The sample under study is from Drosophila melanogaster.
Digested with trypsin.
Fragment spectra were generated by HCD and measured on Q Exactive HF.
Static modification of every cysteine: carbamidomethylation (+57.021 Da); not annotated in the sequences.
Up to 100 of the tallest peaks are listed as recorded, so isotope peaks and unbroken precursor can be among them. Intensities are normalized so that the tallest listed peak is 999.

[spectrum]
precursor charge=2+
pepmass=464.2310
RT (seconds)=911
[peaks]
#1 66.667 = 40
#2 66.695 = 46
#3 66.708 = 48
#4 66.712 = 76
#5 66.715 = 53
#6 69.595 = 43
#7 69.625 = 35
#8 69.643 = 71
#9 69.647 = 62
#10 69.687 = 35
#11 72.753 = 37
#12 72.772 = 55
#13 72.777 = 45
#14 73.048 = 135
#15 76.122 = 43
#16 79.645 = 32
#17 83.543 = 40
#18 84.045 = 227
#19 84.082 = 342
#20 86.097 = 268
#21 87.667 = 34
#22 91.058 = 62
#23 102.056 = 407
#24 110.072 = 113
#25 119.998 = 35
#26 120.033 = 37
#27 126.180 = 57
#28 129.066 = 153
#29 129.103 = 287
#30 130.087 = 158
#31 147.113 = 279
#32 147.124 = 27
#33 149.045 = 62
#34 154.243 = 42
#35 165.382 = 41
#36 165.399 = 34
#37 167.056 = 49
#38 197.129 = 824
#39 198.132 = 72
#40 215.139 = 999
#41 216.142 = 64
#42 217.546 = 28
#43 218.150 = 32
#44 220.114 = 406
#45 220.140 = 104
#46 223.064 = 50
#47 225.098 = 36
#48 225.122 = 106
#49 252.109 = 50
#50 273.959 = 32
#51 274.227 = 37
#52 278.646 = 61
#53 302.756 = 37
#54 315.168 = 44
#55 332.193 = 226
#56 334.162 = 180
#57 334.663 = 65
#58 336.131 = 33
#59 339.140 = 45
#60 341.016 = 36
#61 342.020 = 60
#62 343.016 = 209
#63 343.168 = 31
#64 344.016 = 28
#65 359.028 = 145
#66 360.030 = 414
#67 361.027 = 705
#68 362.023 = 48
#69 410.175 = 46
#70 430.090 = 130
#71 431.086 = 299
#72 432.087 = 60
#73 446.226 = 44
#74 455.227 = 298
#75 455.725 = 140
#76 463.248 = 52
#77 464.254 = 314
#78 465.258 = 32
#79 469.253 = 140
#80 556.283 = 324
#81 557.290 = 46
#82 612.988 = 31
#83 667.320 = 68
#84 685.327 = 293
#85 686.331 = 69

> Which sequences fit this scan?
* EIESHNAK	0.99

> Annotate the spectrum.
imm E-H2O 84.045, imm K-NH3 84.082, imm L/I 86.097, a1+ 102.056, imm H 110.072, y1-H2O+ 129.103, y1-NH3+ 130.087, y1+ 147.113, a2+ 215.139, a2+ isotope 216.142, y2+ 218.150, b2-H2O+ 225.122, y5++ 278.646, y3-NH3+ 315.168, y3+ 332.193, y6-H2O++ 334.162, y6-H2O++ isotope 334.663, internal SHN 339.140, y6++ 343.168, p-H2O++ 455.227, p-H2O++ isotope 455.725, y4+ 469.253, y5+ 556.283, y5+ isotope 557.290, y6-H2O+ 667.320, y6+ 685.327, y6+ isotope 686.331